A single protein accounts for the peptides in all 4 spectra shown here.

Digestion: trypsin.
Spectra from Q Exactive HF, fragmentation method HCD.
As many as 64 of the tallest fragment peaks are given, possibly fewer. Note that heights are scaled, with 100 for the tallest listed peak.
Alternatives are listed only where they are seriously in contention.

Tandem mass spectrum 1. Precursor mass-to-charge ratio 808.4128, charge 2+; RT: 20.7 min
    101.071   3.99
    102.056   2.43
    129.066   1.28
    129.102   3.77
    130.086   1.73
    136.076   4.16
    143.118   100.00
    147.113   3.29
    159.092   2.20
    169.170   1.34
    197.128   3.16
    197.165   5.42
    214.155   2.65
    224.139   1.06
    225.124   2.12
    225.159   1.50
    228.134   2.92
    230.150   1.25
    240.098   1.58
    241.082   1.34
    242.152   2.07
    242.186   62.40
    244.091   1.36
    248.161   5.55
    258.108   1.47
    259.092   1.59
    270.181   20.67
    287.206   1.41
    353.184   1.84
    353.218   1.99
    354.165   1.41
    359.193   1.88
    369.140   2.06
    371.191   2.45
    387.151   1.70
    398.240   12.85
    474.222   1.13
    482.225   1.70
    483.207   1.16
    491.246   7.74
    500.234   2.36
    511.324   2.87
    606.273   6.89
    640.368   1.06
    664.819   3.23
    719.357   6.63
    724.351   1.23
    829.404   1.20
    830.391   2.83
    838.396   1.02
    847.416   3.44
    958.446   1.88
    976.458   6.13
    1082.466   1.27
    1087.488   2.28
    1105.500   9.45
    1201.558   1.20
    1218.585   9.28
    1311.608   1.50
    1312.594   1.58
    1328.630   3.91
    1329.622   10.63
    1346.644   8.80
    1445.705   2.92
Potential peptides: {"[Carbamidomethyl]-IVQLEEQLDNETK": 0.85}
Peaks accounted for: 101.071 [Q immonium] | 102.056 [E immonium] | 129.102 [y1-H2O] | 130.086 [y1-NH3] | 143.118 [a1] | 147.113 [y1] | 214.155 [internal-QL-CO] | 228.134 [internal-VQ] | 230.150 [y2-H2O] | 240.098 [internal-EQ-H2O] | 241.082 [internal-EE-H2O] | 242.152 [internal-QL] | 242.186 [a2] | 244.091 [internal-NE] | 248.161 [y2] | 258.108 [internal-EQ] | 259.092 [internal-EE] | 270.181 [b2] | 353.184 [internal-QLE-H2O] | 359.193 [y3-H2O] | 369.140 [internal-EEQ-H2O] | 371.191 [internal-QLE] | 387.151 [internal-EEQ] | 398.240 [b3] | 474.222 [y4-NH3] | 491.246 [y4] | 500.234 [internal-QLEE] | 511.324 [b4] | 606.273 [y5] | 640.368 [b5] | 664.819 [y11-H2O++] | 719.357 [y6] | 829.404 [y7-H2O] | 830.391 [y7-NH3] | 847.416 [y7] | 958.446 [y8-H2O] | 976.458 [y8] | 1087.488 [y9-H2O] | 1105.500 [y9] | 1201.558 [y10-NH3] | 1218.585 [y10] | 1328.630 [y11-H2O] | 1329.622 [y11-NH3] | 1346.644 [y11] | 1445.705 [y12]

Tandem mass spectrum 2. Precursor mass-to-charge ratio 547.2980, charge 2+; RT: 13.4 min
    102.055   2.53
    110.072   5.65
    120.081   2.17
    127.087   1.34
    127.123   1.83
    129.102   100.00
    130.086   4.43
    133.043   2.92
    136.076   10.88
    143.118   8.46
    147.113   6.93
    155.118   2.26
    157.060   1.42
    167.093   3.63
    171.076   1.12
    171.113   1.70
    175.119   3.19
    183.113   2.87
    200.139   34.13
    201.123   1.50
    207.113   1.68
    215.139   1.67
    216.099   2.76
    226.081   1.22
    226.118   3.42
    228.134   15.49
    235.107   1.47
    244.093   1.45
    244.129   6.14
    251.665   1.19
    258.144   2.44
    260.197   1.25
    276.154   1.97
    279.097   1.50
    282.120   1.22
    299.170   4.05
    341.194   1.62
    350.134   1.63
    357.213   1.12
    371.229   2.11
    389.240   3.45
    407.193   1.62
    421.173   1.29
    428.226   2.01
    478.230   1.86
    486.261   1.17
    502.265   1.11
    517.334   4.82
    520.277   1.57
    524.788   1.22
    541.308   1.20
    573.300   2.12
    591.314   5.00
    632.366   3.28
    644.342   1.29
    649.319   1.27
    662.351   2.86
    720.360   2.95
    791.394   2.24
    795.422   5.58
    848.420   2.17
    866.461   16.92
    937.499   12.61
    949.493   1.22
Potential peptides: {"[Carbamidomethyl]-VAAYDKLEK": 0.85}
Peaks accounted for: 102.055 [E immonium] | 129.102 [a1] | 130.086 [y1-NH3] | 136.076 [Y immonium] | 147.113 [y1] | 200.139 [a2] | 207.113 [internal-AY-CO] | 228.134 [b2] | 235.107 [internal-AY] | 244.129 [internal-DK] | 258.144 [y2-H2O] | 276.154 [y2] | 279.097 [internal-YD] | 299.170 [b3] | 350.134 [internal-AYD] | 357.213 [internal-DKL] | 371.229 [y3-H2O] | 389.240 [y3] | 407.193 [internal-YDK] | 421.173 [internal-AAYD] | 478.230 [internal-AYDK] | 517.334 [y4] | 520.277 [internal-YDKL] | 632.366 [y5] | 795.422 [y6] | 866.461 [y7] | 937.499 [y8]

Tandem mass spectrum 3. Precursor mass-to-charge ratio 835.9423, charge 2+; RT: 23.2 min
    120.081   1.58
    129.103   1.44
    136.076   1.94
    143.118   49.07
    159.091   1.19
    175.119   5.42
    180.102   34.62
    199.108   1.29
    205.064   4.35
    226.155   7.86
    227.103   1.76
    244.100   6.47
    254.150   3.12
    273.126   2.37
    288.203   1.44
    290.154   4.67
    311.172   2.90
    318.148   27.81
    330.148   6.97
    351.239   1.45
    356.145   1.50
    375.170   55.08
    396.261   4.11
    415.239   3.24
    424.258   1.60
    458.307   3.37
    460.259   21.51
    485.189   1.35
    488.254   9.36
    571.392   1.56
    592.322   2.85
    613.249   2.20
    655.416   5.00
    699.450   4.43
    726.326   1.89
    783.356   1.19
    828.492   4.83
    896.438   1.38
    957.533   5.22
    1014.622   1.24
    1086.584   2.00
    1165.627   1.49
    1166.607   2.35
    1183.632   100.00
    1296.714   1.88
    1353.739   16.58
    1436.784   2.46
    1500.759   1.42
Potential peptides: {"[Carbamidomethyl]-IM[Oxidation]GIPEEEQIGLLR": 0.90}
Peaks accounted for: 143.118 [a1] | 175.119 [y1] | 199.108 [internal-PE-CO] | 205.064 [internal-M[Oxidation]G] | 227.103 [internal-PE] | 254.150 [b2-CH4SO] | 288.203 [y2] | 290.154 [a2] | 311.172 [b3-CH4SO] | 318.148 [b2] | 356.145 [internal-PEE] | 375.170 [b3] | 424.258 [b4-CH4SO] | 458.307 [y4] | 460.259 [a4] | 485.189 [internal-PEEE] | 488.254 [b4] | 571.392 [y5] | 592.322 [y10++] | 613.249 [internal-PEEEQ] | 699.450 [y6] | 726.326 [internal-PEEEQI] | 828.492 [y7] | 957.533 [y8] | 1086.584 [y9] | 1165.627 [y10-H2O] | 1166.607 [y10-NH3] | 1183.632 [y10] | 1296.714 [y11] | 1353.739 [y12] | 1436.784 [y13-CH4SO]

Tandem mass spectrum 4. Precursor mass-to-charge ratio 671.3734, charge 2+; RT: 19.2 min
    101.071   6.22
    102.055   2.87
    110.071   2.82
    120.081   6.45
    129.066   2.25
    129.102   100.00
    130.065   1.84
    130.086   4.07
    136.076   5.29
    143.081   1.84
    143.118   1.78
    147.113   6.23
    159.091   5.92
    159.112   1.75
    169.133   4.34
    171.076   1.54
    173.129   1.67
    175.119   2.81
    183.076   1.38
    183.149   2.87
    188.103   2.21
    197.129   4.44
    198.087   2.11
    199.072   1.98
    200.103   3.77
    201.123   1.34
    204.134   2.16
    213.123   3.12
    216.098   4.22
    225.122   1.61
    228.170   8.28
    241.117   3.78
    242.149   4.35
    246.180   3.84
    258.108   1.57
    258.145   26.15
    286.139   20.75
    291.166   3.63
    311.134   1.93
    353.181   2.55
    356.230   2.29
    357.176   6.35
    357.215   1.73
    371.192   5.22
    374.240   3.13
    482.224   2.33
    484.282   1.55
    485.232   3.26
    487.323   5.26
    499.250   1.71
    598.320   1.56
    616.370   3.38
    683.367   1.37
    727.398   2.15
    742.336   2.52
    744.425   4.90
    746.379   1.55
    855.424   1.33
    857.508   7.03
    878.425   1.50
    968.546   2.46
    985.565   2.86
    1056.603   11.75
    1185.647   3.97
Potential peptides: {"[Carbamidomethyl]-VEAQLQELQVK": 0.85}
Peaks accounted for: 101.071 [Q immonium] | 102.055 [E immonium] | 129.102 [a1] | 130.086 [y1-NH3] | 147.113 [y1] | 200.103 [internal-AQ] | 228.170 [y2-H2O] | 242.149 [internal-QL] | 246.180 [y2] | 258.108 [internal-QE] | 258.145 [a2] | 286.139 [b2] | 353.181 [internal-LQE-H2O] | 356.230 [y3-H2O] | 357.176 [b3] | 357.215 [y3-NH3] | 371.192 [internal-LQE] | 374.240 [y3] | 484.282 [y8-H2O++] | 485.232 [b4] | 487.323 [y4] | 499.250 [internal-QLQE] | 598.320 [b5] | 616.370 [y5] | 727.398 [y6-NH3] | 744.425 [y6] | 855.424 [b7] | 857.508 [y7] | 968.546 [y8-NH3] | 985.565 [y8] | 1056.603 [y9] | 1185.647 [y10]

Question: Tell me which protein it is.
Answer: Myosin-9 (PAL_GLEAN10015410, L5KG11).